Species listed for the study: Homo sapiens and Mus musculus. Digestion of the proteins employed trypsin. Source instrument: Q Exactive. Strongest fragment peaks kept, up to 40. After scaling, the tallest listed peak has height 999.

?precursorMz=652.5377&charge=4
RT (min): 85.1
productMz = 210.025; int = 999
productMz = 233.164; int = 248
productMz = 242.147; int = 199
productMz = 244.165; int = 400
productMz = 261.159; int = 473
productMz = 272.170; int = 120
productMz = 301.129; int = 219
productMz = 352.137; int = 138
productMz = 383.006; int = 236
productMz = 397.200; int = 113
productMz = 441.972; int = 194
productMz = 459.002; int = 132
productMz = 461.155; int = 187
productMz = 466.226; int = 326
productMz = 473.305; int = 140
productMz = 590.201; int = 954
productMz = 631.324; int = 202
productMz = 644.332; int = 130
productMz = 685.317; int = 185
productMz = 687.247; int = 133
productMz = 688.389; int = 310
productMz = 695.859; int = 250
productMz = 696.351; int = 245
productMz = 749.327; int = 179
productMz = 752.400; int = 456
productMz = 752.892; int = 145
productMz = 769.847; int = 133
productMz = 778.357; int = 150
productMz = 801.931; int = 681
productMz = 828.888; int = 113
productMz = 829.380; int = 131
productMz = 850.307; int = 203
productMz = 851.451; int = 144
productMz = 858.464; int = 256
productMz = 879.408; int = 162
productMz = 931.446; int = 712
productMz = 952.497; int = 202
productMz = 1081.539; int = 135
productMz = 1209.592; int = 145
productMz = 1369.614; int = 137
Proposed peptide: HYC[+57.0215]EPYTTWC[+57.0215]QETYSQTKPK
Probability: 0.99
Lower-ranked matches: -
PTMs: carbamidomethylation on C3 and carbamidomethylation on C10 | Calculated monoisotopic mass: 2606.1206 Da | Intensity explained: 38% | Cleavages seen: 15 of 19 | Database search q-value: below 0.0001 | Protein: MICOS complex subunit MIC26 (APOO, Q9BUR5) | Neutral mass: 2606.122 Da
Fragment matches:
productMz = 210.025; int = 999; label = n/a
productMz = 233.164; int = 248; label = n/a
productMz = 242.147; int = 199; label = n/a
productMz = 244.165; int = 400; label = y2
productMz = 261.159; int = 473; label = n/a
productMz = 272.170; int = 120; label = n/a
productMz = 301.129; int = 219; label = b2
productMz = 352.137; int = 138; label = n/a
productMz = 383.006; int = 236; label = n/a
productMz = 397.200; int = 113; label = n/a
productMz = 441.972; int = 194; label = n/a
productMz = 459.002; int = 132; label = n/a
productMz = 461.155; int = 187; label = b3
productMz = 466.226; int = 326; label = n/a
productMz = 473.305; int = 140; label = y4
productMz = 590.201; int = 954; label = b4
productMz = 631.324; int = 202; label = n/a
productMz = 644.332; int = 130; label = n/a
productMz = 685.317; int = 185; label = y11²⁺
productMz = 687.247; int = 133; label = b5
productMz = 688.389; int = 310; label = y6
productMz = 695.859; int = 250; label = n/a
productMz = 696.351; int = 245; label = n/a
productMz = 749.327; int = 179; label = n/a
productMz = 752.400; int = 456; label = n/a
productMz = 752.892; int = 145; label = n/a
productMz = 769.847; int = 133; label = y12-NH3²⁺
productMz = 778.357; int = 150; label = y12²⁺
productMz = 801.931; int = 681; label = n/a
productMz = 828.888; int = 113; label = y13²⁺
productMz = 829.380; int = 131; label = n/a
productMz = 850.307; int = 203; label = b6
productMz = 851.451; int = 144; label = y7
productMz = 858.464; int = 256; label = n/a
productMz = 879.408; int = 162; label = y14²⁺
productMz = 931.446; int = 712; label = n/a
productMz = 952.497; int = 202; label = y8
productMz = 1081.539; int = 135; label = y9
productMz = 1209.592; int = 145; label = y10
productMz = 1369.614; int = 137; label = y11